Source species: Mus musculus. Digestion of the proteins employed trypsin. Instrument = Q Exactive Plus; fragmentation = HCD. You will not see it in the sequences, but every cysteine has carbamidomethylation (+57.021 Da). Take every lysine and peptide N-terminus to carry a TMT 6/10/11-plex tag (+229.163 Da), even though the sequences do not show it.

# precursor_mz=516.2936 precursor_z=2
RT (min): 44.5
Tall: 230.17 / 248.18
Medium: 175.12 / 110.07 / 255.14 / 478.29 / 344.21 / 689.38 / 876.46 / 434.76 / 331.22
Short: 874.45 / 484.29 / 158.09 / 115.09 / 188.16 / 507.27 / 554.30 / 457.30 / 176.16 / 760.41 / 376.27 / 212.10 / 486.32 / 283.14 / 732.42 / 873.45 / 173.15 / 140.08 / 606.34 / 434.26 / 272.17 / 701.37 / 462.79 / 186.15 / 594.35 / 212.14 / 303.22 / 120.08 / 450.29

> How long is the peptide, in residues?
The peptide has 7 residues.

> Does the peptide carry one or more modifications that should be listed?
None to report.

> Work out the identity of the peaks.
y1 175.12, y2 272.17, y5 554.30, y6 701.37, b1 331.22, b2 478.29, b4 689.38, b5 760.41, y1-NH3 158.09, y2-NH3 255.14, a1 303.22, a2 450.29, a5 732.42, PNA internal 283.14, immonium F 120.08, intact tag 230.17

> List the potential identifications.
TFPNAPR 98%

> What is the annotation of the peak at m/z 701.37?
m/z 701.37 is labelled y6, which refers to the last 6 residues (FPNAPR), charge 1+.